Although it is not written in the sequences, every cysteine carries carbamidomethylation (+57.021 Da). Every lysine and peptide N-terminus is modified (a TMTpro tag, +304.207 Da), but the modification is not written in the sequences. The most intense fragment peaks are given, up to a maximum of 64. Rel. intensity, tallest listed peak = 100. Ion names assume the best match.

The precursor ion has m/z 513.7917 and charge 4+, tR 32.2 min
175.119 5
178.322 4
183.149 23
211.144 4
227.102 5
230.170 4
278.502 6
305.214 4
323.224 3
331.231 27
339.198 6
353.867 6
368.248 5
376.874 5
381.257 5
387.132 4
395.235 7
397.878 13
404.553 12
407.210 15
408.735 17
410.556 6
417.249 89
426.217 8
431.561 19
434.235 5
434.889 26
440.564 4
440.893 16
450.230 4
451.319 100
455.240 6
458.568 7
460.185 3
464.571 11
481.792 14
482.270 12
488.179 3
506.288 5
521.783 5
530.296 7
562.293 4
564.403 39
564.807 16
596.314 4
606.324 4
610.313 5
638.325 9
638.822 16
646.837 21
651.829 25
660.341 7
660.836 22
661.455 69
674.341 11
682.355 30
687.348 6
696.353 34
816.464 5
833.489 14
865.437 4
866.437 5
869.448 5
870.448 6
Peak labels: 451.319 is y1, 564.403 is y2, 661.455 is y3, 331.231 is y3^2, 833.489 is b4, 417.249 is b4^2, 278.502 is b4^3, 530.296 is b6^2, 353.867 is b6^3, 610.313 is b7^2, 407.210 is b7^3, 660.836 is b8^2, 440.893 is b8^3, 696.353 is b9^2, 464.571 is b9^3, 816.464 is b4-NH3, 408.735 is b4-NH3^2, 521.783 is b6-NH3^2, 651.829 is b8-H2O^2, 687.348 is b9-H2O^2, 183.149 is int. PI-CO, 211.144 is int. PI, 227.102 is int. PE, 387.132 is int. PEC, 488.179 is int. PECT, 305.214 is cleaved tag
Best match: RRTDPECTAPIK, confident, 99%
Modifications: only the fixed ones | Monoisotopic mass: 2051.1443 Da | Precursor mass error: -3.2 ppm | Matched intensity: 63% | Bond coverage: 7 of 11 | Protein match: Cap-specific mRNA (nucleoside-2'-O-)-methyltransferase 1 (CMTR1, Q8N1G2) | Position in protein: 3-14 | Species: Homo sapiens

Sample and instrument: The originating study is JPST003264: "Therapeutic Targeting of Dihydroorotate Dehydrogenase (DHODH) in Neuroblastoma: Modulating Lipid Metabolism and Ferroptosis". The sample was obtained from Homo sapiens. Protein cleavage by trypsin. The spectra come from Orbitrap Fusion Lumos, and fragmentation was by HCD.